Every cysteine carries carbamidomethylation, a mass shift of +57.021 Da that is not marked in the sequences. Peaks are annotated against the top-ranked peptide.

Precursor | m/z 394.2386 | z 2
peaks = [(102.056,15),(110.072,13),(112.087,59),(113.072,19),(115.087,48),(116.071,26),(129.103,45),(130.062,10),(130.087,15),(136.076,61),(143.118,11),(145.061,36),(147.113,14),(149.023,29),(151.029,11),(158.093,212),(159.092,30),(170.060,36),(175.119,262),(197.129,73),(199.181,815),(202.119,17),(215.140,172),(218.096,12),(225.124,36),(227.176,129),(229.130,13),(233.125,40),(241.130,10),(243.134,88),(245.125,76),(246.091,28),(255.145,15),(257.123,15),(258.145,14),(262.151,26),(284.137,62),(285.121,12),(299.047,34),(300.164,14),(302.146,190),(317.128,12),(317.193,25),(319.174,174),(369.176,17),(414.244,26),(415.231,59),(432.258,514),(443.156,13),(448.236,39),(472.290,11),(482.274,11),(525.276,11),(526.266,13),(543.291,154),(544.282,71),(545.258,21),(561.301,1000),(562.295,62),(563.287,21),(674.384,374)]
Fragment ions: 561.301: y5, 199.181: a2, 432.258: y4, 674.384: y6, 175.119: y1, 158.093: y1-NH3, 302.146: y3-NH3, 319.174: y3, 215.140: internal-IE-CO, 543.291: y5-H2O, 227.176: b2, 243.134: internal-IE, 245.125: y2-NH3, 415.231: y4-NH3, 112.087: immonium R-NH3, 225.124: internal-IE-H2O, 145.061: internal-GS, 262.151: y2, 414.244: y4-H2O, 102.056: immonium E, 258.145: internal-IGS
Leading candidate: IIEIGSR, high, 99%
PTMs: none
Theoretical neutral mass: 786.4600 Da
Intensity explained: 81%
Bonds covered: 6 of 6
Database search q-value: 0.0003
Measured neutral mass: 786.463 Da

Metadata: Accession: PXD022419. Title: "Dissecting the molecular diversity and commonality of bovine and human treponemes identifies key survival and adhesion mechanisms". The sample: material: cell pellet. The proteins had been digested by trypsin. Mass spectrometer: Q Exactive.